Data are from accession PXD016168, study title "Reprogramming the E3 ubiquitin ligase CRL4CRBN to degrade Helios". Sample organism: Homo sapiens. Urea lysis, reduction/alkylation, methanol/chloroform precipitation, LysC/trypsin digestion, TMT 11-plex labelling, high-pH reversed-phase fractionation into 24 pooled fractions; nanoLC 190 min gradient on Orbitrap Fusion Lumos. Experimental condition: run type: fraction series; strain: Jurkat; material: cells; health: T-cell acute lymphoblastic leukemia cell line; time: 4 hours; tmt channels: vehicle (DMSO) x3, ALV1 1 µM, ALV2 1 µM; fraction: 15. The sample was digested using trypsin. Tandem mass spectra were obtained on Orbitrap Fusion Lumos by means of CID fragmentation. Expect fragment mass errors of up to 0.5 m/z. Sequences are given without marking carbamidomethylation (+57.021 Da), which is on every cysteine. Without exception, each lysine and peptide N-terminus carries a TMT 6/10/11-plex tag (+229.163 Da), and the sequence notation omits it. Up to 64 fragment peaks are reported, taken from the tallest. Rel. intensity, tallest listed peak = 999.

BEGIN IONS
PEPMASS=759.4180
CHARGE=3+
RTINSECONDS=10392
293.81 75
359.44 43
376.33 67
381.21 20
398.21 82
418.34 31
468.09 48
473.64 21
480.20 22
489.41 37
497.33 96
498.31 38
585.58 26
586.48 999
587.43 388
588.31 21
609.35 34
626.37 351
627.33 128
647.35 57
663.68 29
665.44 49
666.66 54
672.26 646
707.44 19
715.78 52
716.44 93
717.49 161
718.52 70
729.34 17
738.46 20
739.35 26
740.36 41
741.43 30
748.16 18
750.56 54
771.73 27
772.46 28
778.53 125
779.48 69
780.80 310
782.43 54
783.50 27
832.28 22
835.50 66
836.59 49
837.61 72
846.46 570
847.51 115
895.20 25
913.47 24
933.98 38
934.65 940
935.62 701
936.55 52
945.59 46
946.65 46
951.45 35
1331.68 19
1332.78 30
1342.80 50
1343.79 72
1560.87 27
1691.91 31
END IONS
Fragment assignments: y3^2 at 293.81, y1 at 376.33, y2 at 489.41, y3 at 586.48, y3 M+1 at 587.43, b4-18 at 647.35, b4 at 665.44, y10^2 at 672.26, y4 at 717.49, y4 M+1 at 718.52, b5 at 778.53, b5 M+1 at 779.48, b13^2 at 780.80, b6 at 835.50, y5 at 846.46, y5 M+1 at 847.51, b7 at 934.65, b7 M+1 at 935.62, y6 at 945.59, b11 at 1331.68, y10 at 1342.80
What it could be:
- SNSFIGVPNGEVEMPLK, 99%
Precursor error: +1.5 ppm | Backbone bonds with an ion: 10 of 16 | Measured neutral mass: 2275.232 Da | Residues whose order the peaks leave open: S1-F4, P8-E11